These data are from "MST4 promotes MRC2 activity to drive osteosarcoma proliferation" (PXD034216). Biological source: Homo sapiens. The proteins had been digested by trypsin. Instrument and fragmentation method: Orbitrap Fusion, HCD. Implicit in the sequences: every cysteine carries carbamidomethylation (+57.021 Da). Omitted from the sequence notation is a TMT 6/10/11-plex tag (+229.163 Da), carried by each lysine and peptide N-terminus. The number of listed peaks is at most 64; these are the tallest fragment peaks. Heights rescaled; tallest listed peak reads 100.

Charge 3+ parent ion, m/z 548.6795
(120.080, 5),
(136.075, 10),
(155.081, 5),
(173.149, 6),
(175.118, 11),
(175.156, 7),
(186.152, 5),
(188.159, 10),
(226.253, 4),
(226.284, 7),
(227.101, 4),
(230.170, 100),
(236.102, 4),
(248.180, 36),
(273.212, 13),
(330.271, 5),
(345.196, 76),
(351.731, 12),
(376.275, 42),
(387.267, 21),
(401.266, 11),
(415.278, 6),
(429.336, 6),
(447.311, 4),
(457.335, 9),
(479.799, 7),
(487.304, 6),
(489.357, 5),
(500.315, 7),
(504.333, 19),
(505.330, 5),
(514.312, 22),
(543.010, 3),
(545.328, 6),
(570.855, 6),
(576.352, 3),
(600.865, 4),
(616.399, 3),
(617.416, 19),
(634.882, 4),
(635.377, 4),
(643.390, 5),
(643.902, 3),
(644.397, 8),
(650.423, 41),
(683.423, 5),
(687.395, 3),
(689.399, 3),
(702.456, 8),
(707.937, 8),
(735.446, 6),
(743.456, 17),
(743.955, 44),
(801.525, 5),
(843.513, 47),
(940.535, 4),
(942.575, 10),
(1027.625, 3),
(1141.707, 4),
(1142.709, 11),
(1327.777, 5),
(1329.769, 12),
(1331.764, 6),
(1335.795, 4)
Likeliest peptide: N[Deamidated]KVPELQK [secure, 98%]
Mods: deamidation on N1; Elemental formula: C66[13C]12H133N14[15N]3O20; Theoretical neutral mass: 1643.0226 Da; Error: -3.6 ppm; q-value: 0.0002; Source protein: Cytochrome c oxidase subunit 7A2-like, mitochondrial (COX7A2L, O14548); Residues whose order the peaks leave open: P4-E5
Fragment matches: int(PE) = 227.10, tag ion = 230.17, b1 = 345.20, b2 2+ = 351.73, y1 = 376.28, b3 2+ = 401.27, int(KV-CO) = 429.34, int(KV) = 457.34, y2-NH3 = 487.30, y2 = 504.33, b5 2+ = 514.31, prec-NH3 3+ = 543.01, b6 2+ = 570.86, y3 = 617.42, b7 2+ = 634.88, y7 2+ = 650.42, int(KVPE) = 683.42, b2 = 702.46, b3 = 801.53, y5 = 843.51, y6 = 942.58, b5 = 1027.63